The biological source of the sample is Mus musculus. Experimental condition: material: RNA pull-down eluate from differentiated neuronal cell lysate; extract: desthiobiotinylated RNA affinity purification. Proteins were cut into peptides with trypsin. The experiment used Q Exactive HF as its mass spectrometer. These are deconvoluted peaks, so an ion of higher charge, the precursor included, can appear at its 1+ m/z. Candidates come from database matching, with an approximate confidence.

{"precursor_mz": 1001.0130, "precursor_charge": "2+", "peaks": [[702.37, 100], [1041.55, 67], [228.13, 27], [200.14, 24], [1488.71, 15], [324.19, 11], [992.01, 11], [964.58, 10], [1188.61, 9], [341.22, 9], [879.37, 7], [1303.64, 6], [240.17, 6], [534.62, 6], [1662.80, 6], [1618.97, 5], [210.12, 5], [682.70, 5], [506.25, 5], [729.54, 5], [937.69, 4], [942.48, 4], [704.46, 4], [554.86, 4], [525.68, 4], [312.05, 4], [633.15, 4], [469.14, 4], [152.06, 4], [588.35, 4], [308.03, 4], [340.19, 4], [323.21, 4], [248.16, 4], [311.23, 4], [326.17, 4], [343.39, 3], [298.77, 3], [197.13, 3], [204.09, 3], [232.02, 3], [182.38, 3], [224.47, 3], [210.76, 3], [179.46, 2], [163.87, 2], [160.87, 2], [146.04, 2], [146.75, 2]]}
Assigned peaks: 248.16 [y2], 506.25 [y4], 702.37 [y6], 1041.55 [y9], 1188.61 [y10], 1303.64 [y11], 1488.71 [y13], 228.13 [b2], 341.22 [b3], 210.12 [b2-H2O], 323.21 [b3-H2O], 324.19 [b3-NH3], 942.48 [b9-H2O], 200.14 [a2], 992.01 [precursor-H2O++], 197.13 [int(PV)], 326.17 [int(EPV)], 340.19 [int(PLE)]
Plausible peptides:
1. QVLATGQDFPLEPVEETK, 0.99
Mods: none | Elemental formula: C89H141N21O31 | Calculated mass: 2000.0102 Da | Cleavages seen: 9 of 17 | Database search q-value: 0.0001 | Organism: Mus musculus | Order not shown by the fragments: Q1-V2, A4-T5, G6-Q7, P10-E12, P13-V14, T17-K18